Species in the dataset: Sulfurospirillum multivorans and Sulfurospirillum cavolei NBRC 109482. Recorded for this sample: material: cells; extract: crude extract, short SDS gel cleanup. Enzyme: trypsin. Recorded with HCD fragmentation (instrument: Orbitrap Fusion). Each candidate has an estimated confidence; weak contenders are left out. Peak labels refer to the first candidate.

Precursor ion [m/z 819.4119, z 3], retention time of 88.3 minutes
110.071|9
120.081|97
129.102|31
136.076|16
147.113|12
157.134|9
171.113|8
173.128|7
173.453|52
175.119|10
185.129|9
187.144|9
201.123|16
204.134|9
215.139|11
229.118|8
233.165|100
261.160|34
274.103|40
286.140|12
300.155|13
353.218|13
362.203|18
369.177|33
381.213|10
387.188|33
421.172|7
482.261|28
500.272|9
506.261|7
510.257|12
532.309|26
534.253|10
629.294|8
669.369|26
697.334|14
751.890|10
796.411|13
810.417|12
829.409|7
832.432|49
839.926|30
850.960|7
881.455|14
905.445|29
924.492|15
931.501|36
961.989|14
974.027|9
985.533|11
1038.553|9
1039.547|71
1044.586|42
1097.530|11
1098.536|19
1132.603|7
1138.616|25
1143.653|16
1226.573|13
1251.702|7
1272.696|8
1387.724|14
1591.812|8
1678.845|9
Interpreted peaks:
- 147.113: y1 +K
- 204.134: y2 +G
- 362.203: y4 +GT
- 532.309: y6 +GI
- 669.369: y7 +H
- 832.432: y8 +Y
- 931.501: y9 +V
- 1044.586: y10 +L
- 1143.653: y11 +V
- 1272.696: y12 +E
- 1387.724: y13 +D
- 1591.812: y15 +GF
- 796.411: y15++
- 1678.845: y16 +S
- 839.926: y16++
- 905.445: y17++ +M
- 961.989: y18++ +L
- 1098.536: y21++ +SDA
- 261.160: b2 +FL
- 534.253: b5 +SDA
- 129.102: y1-H2O
- 233.165: a2
- 506.261: a5
- 157.134: internal AL-CO
- 171.113: internal GI
- 173.128: internal LS-CO
- 185.129: internal AL
- 201.123: internal LS
- 229.118: internal EV
- 274.103: internal SDA
- 300.155: internal DAL
- 387.188: internal LSDA
- 110.071: imm H
- 120.081: imm F
- 136.076: imm Y
ID: FLSDALMSGFDEVLVYHGIGTGK
Estimated confidence: high
Competing matches: none found
Mods: none
Molecular formula: C112H170N26O34S
Calculated monoisotopic mass: 2455.2093 Da
Precursor error: +1.8 ppm
Explained intensity: 64%
Measured neutral mass: 2455.214 Da
Order not shown by the fragments: F1-L2, S3-A5, G9-F10, G18-I19, G20-T21